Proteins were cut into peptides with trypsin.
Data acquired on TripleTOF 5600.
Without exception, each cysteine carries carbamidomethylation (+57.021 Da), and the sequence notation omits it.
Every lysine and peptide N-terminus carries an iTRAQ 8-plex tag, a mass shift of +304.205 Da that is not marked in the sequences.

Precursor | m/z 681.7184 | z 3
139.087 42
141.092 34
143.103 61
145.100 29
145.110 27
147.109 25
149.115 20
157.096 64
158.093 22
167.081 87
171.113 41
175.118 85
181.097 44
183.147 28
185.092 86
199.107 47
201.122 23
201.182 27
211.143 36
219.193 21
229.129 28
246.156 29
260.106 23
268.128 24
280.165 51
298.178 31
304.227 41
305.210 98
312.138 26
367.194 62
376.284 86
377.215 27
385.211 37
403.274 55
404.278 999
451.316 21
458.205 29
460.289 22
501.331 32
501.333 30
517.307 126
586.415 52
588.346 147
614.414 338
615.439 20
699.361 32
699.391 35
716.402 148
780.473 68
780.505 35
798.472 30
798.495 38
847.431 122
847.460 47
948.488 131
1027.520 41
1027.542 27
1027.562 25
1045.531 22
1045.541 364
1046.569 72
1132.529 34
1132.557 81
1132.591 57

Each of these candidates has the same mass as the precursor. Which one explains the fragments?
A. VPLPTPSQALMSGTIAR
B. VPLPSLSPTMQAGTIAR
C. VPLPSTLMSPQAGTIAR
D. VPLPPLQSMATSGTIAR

B = VPLPSLSPTMQAGTIAR.

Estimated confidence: confident
Explained peaks:
y1: 175.118
y2: 246.156
y4: 460.289
y5: 517.307
y6: 588.346
y7: 716.402
y8: 847.431
y9: 948.488
y10: 1045.541
y11: 1132.591
b1: 404.278
b2: 501.333
b3: 614.414
b5: 798.495
y1-NH3: 158.093
y2-NH3: 229.129
y7-NH3: 699.391
y10-H2O: 1027.542
b5-H2O: 780.505
a1: 376.284
a3: 586.415
internal-PS-CO: 157.096
internal-PS-H2O: 167.081
internal-PT-CO: 171.113
internal-PT-H2O: 181.097
internal-PL-CO: 183.147
internal-PS: 185.092
internal-PT: 199.107
internal-SL: 201.122
internal-PL: 211.143
internal-MQ: 260.106
internal-PTMQ: 458.205
tag ion: 305.210